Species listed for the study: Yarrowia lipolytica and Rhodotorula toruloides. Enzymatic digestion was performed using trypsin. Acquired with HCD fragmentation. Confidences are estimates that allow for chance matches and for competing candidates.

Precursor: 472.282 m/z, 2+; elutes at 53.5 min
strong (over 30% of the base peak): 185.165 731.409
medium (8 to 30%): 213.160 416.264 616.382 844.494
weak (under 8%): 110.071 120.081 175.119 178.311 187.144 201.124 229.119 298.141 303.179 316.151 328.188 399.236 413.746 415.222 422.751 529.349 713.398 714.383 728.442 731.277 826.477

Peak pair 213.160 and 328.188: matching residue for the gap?
Observed 115.028, residue mass 115.027, matched to aspartate (D).

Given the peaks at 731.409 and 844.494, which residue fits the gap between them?
For a gap of 113.085, the match is leucine or isoleucine (L/I), with residue mass 113.084.

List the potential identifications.
VLDSLLQR (99%)

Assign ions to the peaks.
175.119 y1 | 185.165 a2 | 201.124 int. SL | 213.160 b2 | 229.119 int. LD | 298.141 int. LDS-H2O | 303.179 y2 | 316.151 int. LDS | 328.188 b3 | 399.236 y3-NH3 | 413.746 y7-H2O^2+ | 415.222 b4 | 416.264 y3 | 422.751 y7^2+ | 529.349 y4 | 616.382 y5 | 713.398 y6-H2O | 714.383 y6-NH3 | 731.409 y6 | 826.477 y7-H2O | 844.494 y7